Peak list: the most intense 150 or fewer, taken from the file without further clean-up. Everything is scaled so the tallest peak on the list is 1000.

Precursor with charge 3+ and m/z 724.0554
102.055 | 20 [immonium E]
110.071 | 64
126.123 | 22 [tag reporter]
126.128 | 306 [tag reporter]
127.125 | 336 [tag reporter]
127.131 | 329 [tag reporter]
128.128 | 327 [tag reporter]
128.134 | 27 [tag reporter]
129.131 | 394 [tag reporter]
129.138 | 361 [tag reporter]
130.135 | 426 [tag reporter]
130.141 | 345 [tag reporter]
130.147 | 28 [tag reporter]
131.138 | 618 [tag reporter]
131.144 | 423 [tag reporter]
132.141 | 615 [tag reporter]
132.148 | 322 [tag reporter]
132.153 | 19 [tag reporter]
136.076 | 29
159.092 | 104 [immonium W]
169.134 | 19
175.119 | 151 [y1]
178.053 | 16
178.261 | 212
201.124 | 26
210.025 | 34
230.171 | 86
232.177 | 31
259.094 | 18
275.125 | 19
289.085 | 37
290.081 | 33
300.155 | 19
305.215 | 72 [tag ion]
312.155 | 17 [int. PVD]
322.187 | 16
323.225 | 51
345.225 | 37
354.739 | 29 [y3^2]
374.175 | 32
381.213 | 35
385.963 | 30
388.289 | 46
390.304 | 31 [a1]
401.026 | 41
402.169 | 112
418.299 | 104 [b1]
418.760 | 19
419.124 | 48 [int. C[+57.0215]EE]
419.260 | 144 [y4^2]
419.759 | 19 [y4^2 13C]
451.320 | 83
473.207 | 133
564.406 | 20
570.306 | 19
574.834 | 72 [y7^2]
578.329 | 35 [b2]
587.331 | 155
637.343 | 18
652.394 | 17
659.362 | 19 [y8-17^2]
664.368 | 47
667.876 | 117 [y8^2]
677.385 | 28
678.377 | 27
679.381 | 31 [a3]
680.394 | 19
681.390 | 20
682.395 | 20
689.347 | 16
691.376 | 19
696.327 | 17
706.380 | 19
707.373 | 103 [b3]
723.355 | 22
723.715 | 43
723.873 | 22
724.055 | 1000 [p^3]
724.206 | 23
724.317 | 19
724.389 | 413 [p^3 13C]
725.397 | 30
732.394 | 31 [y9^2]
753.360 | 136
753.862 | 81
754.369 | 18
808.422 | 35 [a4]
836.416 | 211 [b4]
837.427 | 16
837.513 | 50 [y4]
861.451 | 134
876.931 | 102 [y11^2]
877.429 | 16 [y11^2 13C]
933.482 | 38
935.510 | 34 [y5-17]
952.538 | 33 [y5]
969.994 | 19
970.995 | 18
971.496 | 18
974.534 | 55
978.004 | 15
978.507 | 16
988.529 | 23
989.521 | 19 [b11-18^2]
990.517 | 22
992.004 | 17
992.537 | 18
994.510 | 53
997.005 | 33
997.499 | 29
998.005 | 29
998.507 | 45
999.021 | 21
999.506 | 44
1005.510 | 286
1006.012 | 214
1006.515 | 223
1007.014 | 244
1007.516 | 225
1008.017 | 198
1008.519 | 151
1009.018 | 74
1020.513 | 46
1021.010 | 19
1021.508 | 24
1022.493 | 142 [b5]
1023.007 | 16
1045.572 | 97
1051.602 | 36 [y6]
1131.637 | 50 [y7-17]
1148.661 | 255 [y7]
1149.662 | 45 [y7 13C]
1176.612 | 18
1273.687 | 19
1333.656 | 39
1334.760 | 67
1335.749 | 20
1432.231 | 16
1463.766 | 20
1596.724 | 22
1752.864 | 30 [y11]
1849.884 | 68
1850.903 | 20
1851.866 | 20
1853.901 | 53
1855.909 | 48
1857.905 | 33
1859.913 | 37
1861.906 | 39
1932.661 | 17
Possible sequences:
1. [+304.2071]-LC[+57.0215]EEWPVDETK[+304.2071]R (99%)
Elemental formula: C83[13C]14H154N20[15N]4O29S
Precursor mass error: +2.7 ppm
Backbone bonds with an ion: 10 of 11
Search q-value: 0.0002
Protein match: Ubiquinol-cytochrome c reductase complex assembly factor 2 (Uqcc2, Q9CQY6)
Protein's organism: Mus musculus
Order not fixed by the main ion series: T10-K11

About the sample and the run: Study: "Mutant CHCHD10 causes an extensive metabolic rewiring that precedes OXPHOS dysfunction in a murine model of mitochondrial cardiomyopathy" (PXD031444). The sample was prepared from Mus musculus. Recorded for this sample: material: heart. Cleaved with trypsin. Instrument and fragmentation method: Orbitrap Fusion Lumos, HCD.